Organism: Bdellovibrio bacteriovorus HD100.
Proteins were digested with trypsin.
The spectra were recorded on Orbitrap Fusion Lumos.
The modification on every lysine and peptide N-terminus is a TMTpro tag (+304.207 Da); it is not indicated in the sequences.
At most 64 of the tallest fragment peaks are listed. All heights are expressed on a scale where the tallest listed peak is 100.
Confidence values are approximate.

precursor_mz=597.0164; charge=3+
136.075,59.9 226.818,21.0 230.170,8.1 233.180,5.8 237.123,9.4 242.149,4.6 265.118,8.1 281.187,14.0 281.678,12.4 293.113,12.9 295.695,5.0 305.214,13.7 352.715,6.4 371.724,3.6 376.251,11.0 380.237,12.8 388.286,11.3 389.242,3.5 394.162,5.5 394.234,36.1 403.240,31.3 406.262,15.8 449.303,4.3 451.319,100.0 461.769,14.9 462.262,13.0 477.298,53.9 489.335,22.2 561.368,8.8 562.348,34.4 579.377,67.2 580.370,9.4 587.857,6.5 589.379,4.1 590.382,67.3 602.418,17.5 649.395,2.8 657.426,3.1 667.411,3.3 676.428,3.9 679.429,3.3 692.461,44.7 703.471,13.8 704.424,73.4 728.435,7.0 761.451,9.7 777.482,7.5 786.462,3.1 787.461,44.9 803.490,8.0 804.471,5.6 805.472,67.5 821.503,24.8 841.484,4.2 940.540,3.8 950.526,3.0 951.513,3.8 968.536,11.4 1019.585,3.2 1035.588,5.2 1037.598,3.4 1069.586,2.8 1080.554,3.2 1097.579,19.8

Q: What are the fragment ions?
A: y1 (451.319) | y2 (579.377) | y3 (692.461) | y4 (821.503) | b1 (406.262) | b2 (477.298) | b3 (590.382) | b4 (704.424) | b5 (805.472) | b6 (968.536) | b7 (1097.579) | y2-H2O (561.368) | y2-NH3 (562.348) | y2-NH3(2+) (281.678) | y4-H2O (803.490) | y4-NH3 (804.471) | b5-H2O (787.461) | b6-H2O (950.526) | b6-NH3 (951.513) | b7-NH3 (1080.554) | a2 (449.303) | a4 (676.428) | a5 (777.482) | a6 (940.540) | a7 (1069.586) | int TY-CO (237.123) | int LQ (242.149) | int TY (265.118) | int YE (293.113) | int TYE (394.162) | Y immonium (136.075) | whole tag (305.214)

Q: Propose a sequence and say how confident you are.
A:
1. TALNTYELQK: secure, 99%

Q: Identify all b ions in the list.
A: b1, b2, b3, b4, b5, b6 and b7.

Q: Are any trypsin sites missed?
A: No missed sites.